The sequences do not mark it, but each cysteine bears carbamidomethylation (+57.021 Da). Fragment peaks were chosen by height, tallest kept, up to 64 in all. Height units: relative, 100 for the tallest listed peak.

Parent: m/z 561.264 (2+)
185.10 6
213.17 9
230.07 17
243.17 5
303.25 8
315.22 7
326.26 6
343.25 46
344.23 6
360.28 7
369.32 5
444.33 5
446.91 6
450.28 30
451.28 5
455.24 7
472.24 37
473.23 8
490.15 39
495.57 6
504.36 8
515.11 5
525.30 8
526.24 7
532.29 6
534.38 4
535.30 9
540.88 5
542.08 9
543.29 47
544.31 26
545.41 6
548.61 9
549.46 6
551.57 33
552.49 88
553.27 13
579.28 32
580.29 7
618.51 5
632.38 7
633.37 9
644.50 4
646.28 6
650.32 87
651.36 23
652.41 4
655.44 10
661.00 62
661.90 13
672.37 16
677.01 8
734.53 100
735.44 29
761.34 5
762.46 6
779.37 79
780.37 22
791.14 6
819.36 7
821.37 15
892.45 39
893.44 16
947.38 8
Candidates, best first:
1. NDLEAEFQR [99%]
Mods: none
Formula: C47H72N14O18
Theoretical neutral mass: 1120.5149 Da
Backbone bonds with an ion: 8 of 8
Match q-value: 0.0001
Protein: Secreted protein (A0A8W8LQX9)
Position in protein: 53-61
Precursor neutral mass: 1120.513 Da
Stretches of unproven order: none
Identified fragments: y2 (303.25); y3 (450.28); y4 (579.28); y5 (650.32); y6 (779.37); y7 (892.45); y7^2 (446.91); y8^2 (504.36); b2 (230.07); b3 (343.25); b4 (472.24); b5 (543.29); b6 (672.37); b7 (819.36); b8 (947.38); y5-18 (632.38); y5-17 (633.37); y6-18 (761.34); b2-17 (213.17); b4-17 (455.24); b5-18 (525.30); a3 (315.22); precursor-18^2 (552.49); y3 iso1 (451.28); b4 iso1 (473.23); y4 iso1 (580.29); y5 iso1 (651.36); y6 iso1 (780.37); y7 iso1 (893.44)

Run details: The analysed material came from Magallana gigas. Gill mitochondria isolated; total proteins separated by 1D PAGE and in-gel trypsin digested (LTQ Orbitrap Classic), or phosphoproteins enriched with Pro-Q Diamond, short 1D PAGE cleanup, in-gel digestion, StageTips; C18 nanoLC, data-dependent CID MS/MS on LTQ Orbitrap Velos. Sample conditions: material: gill mitochondria; extract: phosphoprotein-enriched mitochondrial proteins. The proteins had been digested by trypsin. Fragmentation used: CID. Fragment m/z values are accurate only to about 0.5.